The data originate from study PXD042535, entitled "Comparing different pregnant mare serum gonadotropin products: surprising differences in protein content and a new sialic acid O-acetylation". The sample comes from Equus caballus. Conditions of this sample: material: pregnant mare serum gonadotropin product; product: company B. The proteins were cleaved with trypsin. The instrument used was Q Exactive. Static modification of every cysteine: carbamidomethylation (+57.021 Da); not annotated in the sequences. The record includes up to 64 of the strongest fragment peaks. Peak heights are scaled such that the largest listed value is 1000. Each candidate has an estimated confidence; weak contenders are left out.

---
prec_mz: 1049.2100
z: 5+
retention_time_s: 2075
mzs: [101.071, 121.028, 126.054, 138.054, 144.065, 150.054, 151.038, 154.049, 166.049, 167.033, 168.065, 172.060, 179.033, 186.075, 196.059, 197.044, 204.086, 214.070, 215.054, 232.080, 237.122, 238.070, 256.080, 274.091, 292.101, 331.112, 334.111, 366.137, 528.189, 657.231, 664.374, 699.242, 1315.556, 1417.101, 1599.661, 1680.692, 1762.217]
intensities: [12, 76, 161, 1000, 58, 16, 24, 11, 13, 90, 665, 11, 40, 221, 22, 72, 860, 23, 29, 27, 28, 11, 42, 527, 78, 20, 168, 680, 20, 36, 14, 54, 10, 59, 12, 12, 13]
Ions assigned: no ion series assigned
Leading candidate: unknown